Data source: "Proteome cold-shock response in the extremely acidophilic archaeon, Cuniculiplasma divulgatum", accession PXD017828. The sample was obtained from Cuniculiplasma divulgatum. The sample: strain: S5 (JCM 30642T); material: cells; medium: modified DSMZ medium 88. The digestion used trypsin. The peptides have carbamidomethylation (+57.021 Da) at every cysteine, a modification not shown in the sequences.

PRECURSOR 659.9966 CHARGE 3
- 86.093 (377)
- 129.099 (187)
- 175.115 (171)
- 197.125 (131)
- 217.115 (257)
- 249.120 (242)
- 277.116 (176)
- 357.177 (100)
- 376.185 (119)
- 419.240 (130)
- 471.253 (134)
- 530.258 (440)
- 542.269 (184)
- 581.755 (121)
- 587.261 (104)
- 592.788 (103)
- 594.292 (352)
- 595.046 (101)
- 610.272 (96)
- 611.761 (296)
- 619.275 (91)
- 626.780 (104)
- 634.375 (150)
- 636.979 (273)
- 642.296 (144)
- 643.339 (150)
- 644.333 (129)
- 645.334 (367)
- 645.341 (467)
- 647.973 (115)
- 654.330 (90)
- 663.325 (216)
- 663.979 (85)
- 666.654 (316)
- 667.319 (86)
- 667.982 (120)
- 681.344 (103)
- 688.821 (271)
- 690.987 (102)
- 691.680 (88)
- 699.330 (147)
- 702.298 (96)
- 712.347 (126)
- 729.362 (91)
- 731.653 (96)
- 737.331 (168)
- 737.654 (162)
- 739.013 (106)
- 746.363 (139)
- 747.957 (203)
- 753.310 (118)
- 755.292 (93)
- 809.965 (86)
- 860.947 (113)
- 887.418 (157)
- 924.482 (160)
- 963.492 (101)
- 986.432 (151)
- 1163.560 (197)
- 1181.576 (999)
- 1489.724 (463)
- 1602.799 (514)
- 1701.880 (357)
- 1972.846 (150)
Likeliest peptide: EFVIIDGVPVEDLPEER, carrying a sodium ion in place of a proton (+21.982 Da) at an undetermined site
Assignment confidence: 90%
Runners-up: -
Interpreted peaks: 1602.799 [y14]; 1489.724 [y13]; 530.258 [y4]; 1701.880 [y15]; 688.821 [y12++]; 249.120 [a2]; 542.269 [y9++]; 277.116 [b2]; 887.418 [y7]; 643.339 [y5]; 471.253 [b4-H2O]; 376.185 [b3]; 654.330 [parent-NH3+++]